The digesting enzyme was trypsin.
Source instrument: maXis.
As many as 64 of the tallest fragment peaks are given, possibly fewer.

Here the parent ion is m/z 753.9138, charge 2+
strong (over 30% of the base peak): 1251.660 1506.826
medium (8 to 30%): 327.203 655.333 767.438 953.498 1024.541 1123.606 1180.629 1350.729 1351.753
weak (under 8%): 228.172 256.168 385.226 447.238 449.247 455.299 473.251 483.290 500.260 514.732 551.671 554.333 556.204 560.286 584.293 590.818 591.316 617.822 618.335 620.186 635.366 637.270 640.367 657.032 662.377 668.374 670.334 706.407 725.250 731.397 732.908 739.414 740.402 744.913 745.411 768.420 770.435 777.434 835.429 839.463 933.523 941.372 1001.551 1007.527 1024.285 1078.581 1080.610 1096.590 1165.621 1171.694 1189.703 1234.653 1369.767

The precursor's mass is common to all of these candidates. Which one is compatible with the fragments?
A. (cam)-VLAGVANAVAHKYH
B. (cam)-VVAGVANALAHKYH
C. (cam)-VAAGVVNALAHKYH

(cam)-VVAGVANALAHKYH, listed as B. Totals of matched b and y ions: 5 for A, 19 for B and 11 for C.

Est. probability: 85%
Peak annotations: prec = 1506.826 | y12 = 1251.660 | y9 = 1024.541 | y13 = 1350.729 | y11 = 1180.629 | b13 = 1351.753 | y8 = 953.498 | b3 = 327.203 | y5 = 655.333 | y10 = 1123.606 | b5 = 483.290 | b8 = 739.414 | y4 = 584.293 | prec-17^2 = 745.411 | b2 = 256.168 | y7 = 839.463 | b6 = 554.333 | a5 = 455.299 | y6 = 768.420 | y3 = 447.238 | a2 = 228.172 | prec-18^2 = 744.913 | y12-17^2 = 617.822 | y11^2 = 590.818 | internal AHKY = 500.260 | y12-17 = 1234.653 | b7 = 668.374